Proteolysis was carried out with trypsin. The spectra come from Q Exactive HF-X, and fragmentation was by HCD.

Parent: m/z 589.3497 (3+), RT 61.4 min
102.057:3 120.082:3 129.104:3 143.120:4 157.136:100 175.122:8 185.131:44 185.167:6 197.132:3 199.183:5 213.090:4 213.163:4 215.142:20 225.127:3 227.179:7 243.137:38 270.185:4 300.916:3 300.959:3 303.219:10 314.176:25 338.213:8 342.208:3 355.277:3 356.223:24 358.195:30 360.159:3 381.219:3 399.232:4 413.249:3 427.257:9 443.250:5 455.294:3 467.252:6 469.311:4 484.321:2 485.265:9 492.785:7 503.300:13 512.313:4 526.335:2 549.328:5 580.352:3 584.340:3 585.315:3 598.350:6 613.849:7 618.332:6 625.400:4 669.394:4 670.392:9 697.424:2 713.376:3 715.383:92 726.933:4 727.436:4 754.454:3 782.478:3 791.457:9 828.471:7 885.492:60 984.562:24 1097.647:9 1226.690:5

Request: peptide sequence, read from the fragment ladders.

Precursor (3+) at m/z 589.3497: neutral mass 1765.027 Da.

y series | from C-terminus | start H2O + H+ (19.018):
y1 175.122: +156.104 = R
y2 303.219: +128.097 = K
y4 503.300: +200.081 = a gap (could be A + E, in either order)
y5 618.332: +115.032 = D
y6 715.383: +97.051 = P
y7 828.471: +113.088 = L/I
y8 885.492: +57.021 = G
y9 984.562: +99.070 = V
y10 1097.647: +113.085 = L/I
y11 1226.690: +129.043 = E
Intact peptide (MH+) less the final y ion: 539.34 = residues not identified by this step

Series: b; read from: N-terminus; start: a proton (1.007):
b2 185.131: +184.124 = a gap (could be A + L/I, in either order)
b3 314.176: +129.045 = E
b4 427.257: +113.081 = L/I
b6 669.394: +242.137 = a gap (could be E + L/I, or K + N, in either order)
b7 782.478: +113.084 = L/I

The complement of y 1226.690 lies 113.09 from b 427.257: L/I

So far the sequence reads (184.124 Da)ELLELVGLPD(200.081 Da)KR, with masses in place of the unread parts. L = Leu or Ile.

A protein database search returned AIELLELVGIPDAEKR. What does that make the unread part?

Gap 184.124 -> AI (184.121)
Gap 200.081 -> AE (200.080)
Peptide mass: 1764.999 Da (calculated).

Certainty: 99%
Annotated peaks: 175.122 (y1), 303.219 (y2), 503.300 (y4), 618.332 (y5), 715.383 (y6), 358.195 (y6^2+), 828.471 (y7), 885.492 (y8), 443.250 (y8^2+), 984.562 (y9), 492.785 (y9^2+), 1097.647 (y10), 549.328 (y10^2+), 1226.690 (y11), 613.849 (y11^2+), 670.392 (y12^2+), 726.933 (y13^2+), 791.457 (y14^2+), 185.131 (b2), 314.176 (b3), 427.257 (b4), 669.394 (b6), 782.478 (b7), 157.136 (a2), 185.167 (LV-28 internal), 199.183 (LL-28 internal), 213.090 (PD internal), 213.163 (LV internal), 215.142 (IE-28 internal), 225.127 (IE-18 internal), 227.179 (LL internal), 243.137 (IE internal), 270.185 (LVG internal), 338.213 (IEL-18 internal), 342.208 (ELV internal), 356.223 (IEL internal), 399.232 (ELVG internal), 455.294 (LELV internal), 469.311 (IELL internal), 485.265 (ELLE internal), 102.057 (Imm-E), 727.436 (y13^2+ iso1)